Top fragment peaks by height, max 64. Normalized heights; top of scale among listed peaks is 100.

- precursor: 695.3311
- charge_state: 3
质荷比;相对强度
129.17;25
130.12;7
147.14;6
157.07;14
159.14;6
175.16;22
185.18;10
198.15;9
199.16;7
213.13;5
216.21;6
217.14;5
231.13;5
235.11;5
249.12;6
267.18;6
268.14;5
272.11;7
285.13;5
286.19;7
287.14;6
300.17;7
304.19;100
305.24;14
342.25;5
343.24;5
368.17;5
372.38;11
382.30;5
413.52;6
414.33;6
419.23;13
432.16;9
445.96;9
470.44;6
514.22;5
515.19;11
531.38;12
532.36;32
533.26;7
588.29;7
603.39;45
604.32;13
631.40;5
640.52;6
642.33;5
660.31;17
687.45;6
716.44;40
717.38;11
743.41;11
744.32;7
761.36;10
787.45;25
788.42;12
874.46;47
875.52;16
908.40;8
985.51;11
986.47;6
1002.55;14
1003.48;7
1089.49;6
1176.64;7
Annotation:
y1-H2O 157.07
b3++ 159.14
y1 175.16
b2-NH3 213.13
y2-H2O 286.19
b3-NH3 300.17
y2 304.19
b7-H2O++ 372.38
y3 419.23
b4 432.16
y4-NH3 515.19
b5 531.38
y4 532.36
y4 iso1 533.26
y5 603.39
y5 iso1 604.32
b6-H2O 642.33
b6 660.31
y6 716.44
y6 iso1 717.38
b7-H2O 743.41
b7 761.36
y7 787.45
y7 iso1 788.42
y8 874.46
y8 iso1 875.52
b8 908.40
y9-NH3 985.51
y9-NH3 iso1 986.47
y9 1002.55
y9 iso1 1003.48
y10 1089.49
y11 1176.64
Best hit: KTSDVETM(ox)SSQSALALDER
Confidence: 99%
Other contenders: nothing close
PTMs: oxidation on M8 | Formula: C83H142N24O36S | Calculated mass: 2082.9739 Da | Explained intensity: 72% | Cleavages seen: 16 of 18 | Species: Mus musculus | Observed mass: 2082.971 Da

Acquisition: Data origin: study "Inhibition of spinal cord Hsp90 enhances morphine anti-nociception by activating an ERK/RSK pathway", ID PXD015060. The biological source of the sample is Mus musculus. Tandem mass spectra were obtained on Orbitrap Fusion Lumos. Fragments were measured at unit resolution, so match them within 0.5 m/z.